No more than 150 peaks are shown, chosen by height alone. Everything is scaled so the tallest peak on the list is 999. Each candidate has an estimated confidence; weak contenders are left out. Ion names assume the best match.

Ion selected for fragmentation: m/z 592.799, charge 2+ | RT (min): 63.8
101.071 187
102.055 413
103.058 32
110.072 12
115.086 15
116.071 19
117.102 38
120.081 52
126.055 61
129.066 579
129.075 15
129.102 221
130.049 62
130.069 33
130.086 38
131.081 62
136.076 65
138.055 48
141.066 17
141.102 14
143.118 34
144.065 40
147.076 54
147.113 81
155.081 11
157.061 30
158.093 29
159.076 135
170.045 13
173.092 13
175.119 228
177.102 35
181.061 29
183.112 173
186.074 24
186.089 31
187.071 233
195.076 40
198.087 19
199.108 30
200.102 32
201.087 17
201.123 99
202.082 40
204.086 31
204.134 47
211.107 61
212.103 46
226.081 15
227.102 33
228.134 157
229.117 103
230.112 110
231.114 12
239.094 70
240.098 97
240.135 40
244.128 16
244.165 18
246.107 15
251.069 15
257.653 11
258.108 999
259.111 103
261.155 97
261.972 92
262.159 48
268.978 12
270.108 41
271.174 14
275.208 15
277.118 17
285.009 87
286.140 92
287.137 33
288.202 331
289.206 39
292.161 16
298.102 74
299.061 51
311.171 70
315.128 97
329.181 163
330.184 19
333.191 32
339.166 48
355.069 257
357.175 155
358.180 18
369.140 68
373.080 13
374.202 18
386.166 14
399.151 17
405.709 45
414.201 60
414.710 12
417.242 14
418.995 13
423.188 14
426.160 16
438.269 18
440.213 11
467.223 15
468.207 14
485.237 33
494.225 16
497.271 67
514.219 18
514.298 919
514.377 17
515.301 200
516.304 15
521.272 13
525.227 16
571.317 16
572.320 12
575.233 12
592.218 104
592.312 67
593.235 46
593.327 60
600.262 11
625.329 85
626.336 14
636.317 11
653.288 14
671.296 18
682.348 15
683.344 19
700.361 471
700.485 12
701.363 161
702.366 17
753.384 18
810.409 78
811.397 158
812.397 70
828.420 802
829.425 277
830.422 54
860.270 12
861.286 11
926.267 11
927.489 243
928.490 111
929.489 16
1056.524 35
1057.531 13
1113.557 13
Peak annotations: 175.119 y1 +R, 288.202 y2 +L, 417.242 y3 +E, 514.298 y4 +P, 700.361 y5 +E(+57.02), 828.420 y6 +Q, 414.710 y6^2+, 927.489 y7 +V, 1056.524 y8 +E, 1113.557 y9 +G, 129.066 b2 +AG, 258.108 b3 +E, 357.175 b4 +V, 485.237 b5 +Q, 671.296 b6 +E(+57.02), 158.093 y1-17, 271.174 y2-17, 497.271 y4-17, 682.348 y5-18, 810.409 y6-18, 811.397 y6-17, 405.709 y6-18^2+, 240.098 b3-18, 339.166 b4-18, 467.223 b5-18, 468.207 b5-17, 653.288 b6-18, 101.071 a2, 230.112 a3, 329.181 a4, 159.076 GE-28 internal, 187.071 GE internal, 199.108 PE-28 internal, 201.123 EV-28 internal, 211.107 EV-18 internal, 227.102 PE internal, 228.134 VQ internal, 229.117 EV internal, 286.140 GEV internal, 287.137 QE(+57.02)-28 internal, 315.128 QE(+57.02) internal, 414.201 VQE(+57.02) internal, 102.055 E immonium, 103.058 E immonium iso1, 231.114 a3 iso1, 259.111 b3 iso1, 289.206 y2 iso1, 330.184 a4 iso1, 358.180 b4 iso1, 515.301 y4 iso1, 516.304 y4 iso2, 701.363 y5 iso1, 702.366 y5 iso2, 812.397 y6-17 iso1, 829.425 y6 iso1, 830.422 y6 iso2, 928.490 y7 iso1, 929.489 y7 iso2, 1057.531 y8 iso1
Shortlist:
- AGEVQE(+57.02)PELR (fairly high)
PTMs: carbamidomethylation on E6 | Chemical formula: C49H81N15O19 | Calculated monoisotopic mass: 1183.5833 Da | Bonds covered: 9 of 9 | Species: Homo sapiens | Neutral mass: 1183.583 Da | Order not shown by the fragments: none

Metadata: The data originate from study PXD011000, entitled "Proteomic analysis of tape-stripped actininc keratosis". Sample origin: Homo sapiens. Digestion protease: trypsin. MS instrument: Q Exactive | fragmentation: HCD.